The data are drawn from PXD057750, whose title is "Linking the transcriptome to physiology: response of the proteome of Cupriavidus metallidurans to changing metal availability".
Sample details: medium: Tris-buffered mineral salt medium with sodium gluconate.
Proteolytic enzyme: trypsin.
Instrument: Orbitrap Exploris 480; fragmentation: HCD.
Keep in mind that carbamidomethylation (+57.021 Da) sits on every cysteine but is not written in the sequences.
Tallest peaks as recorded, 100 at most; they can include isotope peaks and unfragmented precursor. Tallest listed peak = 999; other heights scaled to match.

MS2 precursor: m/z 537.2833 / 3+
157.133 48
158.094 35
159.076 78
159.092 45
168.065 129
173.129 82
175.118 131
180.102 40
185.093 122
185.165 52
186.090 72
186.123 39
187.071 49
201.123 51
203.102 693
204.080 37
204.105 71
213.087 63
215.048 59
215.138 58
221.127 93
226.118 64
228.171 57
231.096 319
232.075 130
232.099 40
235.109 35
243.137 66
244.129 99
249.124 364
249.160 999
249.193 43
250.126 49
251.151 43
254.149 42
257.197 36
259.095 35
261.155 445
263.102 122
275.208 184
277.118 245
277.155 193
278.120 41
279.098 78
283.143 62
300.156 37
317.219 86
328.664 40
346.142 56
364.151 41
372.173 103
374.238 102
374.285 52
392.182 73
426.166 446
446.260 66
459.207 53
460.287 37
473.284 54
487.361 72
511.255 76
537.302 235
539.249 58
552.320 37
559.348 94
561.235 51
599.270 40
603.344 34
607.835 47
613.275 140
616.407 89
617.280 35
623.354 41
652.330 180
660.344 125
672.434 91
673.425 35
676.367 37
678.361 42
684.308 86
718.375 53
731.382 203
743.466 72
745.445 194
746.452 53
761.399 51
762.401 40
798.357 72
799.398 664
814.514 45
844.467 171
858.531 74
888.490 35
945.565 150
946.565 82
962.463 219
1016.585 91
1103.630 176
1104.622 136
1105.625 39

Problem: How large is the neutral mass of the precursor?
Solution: From (m/z − 1.00728) × 3 we get 1608.828 Da.

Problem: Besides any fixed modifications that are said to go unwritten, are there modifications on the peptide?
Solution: No, none to report.

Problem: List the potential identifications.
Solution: TEFESASLEEIVKK
Probability: 0.99
Other contenders: nothing close

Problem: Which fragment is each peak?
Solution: a2 203.102 | b2 231.096 | y6 745.445 | y2 275.208 | y10 1103.630 | y8 945.565 | y5 616.407 | y8 M+1 946.565 | y7 858.531 | y4 487.361 | a2 M+1 204.105 | b2-H2O 213.087 | int. FES-H2O 346.142 | y8²⁺ 473.284 | y6 M+1 746.452 | int. SLEE 459.207 | y11-H2O²⁺ 607.835 | int. FES 364.151 | b2 M+1 232.099 | y10²⁺ 552.320 | y2-H2O 257.197

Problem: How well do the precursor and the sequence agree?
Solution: Error in ppm: +2.1 (calculated m/z 537.2822).

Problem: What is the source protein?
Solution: Superoxide dismutase (sodB, Q1LR01), residues 46 to 59.